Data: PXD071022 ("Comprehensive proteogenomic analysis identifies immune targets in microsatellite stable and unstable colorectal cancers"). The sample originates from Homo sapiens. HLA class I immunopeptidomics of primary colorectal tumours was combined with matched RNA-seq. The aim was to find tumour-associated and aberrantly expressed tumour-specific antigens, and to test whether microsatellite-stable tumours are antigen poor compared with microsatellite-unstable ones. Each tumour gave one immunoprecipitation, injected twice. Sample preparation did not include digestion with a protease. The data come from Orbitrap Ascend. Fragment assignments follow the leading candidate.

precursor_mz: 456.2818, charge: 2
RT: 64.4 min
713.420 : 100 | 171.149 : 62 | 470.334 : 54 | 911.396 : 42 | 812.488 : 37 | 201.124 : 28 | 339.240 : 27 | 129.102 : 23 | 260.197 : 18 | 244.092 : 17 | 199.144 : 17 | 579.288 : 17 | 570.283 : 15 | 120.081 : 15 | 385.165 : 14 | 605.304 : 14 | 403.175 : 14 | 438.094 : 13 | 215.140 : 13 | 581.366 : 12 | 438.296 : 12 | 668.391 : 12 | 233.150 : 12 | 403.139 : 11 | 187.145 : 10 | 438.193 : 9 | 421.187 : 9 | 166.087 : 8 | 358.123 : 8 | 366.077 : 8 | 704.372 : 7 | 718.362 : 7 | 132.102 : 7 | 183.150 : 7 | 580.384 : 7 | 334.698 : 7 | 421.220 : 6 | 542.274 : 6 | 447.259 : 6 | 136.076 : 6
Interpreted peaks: y1 = 132.10, y2 = 260.20, y4 = 470.33, y6 = 713.42, y7 = 812.49, b2 = 199.14, y5-NH3 = 581.37, a2 = 171.15, int(DQ) = 244.09, int(PLK) = 339.24
Candidate: VVDQPLKL
Estimated confidence: 0.99
Could also be: nothing close
Theoretical neutral mass: 910.5488 Da
Measured neutral mass: 910.549 Da
Residues whose order the peaks leave open: D3-Q4, P5-L6